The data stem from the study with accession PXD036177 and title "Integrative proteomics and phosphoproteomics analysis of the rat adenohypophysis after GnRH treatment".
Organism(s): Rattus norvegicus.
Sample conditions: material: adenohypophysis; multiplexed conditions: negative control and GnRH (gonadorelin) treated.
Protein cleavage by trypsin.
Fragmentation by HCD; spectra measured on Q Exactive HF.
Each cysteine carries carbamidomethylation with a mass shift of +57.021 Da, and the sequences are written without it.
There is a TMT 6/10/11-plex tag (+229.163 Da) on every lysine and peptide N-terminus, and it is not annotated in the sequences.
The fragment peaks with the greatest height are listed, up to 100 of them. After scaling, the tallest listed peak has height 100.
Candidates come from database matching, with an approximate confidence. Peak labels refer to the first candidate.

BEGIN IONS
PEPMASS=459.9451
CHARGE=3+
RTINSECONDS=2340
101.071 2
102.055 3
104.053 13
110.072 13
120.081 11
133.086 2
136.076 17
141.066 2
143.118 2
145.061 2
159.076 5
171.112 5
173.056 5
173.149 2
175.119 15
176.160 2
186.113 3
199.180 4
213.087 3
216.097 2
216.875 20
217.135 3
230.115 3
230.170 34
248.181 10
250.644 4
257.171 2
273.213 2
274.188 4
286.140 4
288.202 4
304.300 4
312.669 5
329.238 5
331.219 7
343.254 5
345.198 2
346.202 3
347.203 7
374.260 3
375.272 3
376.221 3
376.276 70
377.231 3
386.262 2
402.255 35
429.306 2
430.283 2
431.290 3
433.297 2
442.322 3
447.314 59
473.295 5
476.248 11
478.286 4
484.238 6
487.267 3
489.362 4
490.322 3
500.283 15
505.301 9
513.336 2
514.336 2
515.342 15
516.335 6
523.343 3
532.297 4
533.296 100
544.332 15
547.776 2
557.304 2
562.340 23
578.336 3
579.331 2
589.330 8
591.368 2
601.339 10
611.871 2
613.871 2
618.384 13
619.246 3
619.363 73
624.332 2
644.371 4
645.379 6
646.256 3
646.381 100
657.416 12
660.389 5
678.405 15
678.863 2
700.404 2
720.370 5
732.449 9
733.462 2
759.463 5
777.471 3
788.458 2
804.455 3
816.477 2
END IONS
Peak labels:
104.053 → M immonium
143.118 → int LG-CO
145.061 → int GD-CO
171.112 → int LG
173.056 → int GD
230.170 → tag ion
286.140 → int LGD
331.219 → b(1)
374.260 → a(2)
376.276 → y(1)
402.255 → b(2)
430.283 → y(2)-NH3
447.314 → y(2)
505.301 → a(3)
533.296 → b(3)
544.332 → y(3)-H2O
562.340 → y(3)
618.384 → a(4)
619.363 → y(4)
646.381 → b(4)
732.449 → y(5)
759.463 → b(5)
816.477 → b(6)
Peptide call: TAMLLGDAK (prob. 99%)
Chemical formula: C55[13C]8H110N12[15N]2O17S
Monoisotopic mass: 1376.8103 Da
Intensity explained: 61%
Bonds covered: 8 of 8
Protein: proton-translocating NAD(P)(+) transhydrogenase (Nnt, A0A8I6A0P0)
Neutral mass: 1376.813 Da
Specificity: one end was not made by the enzyme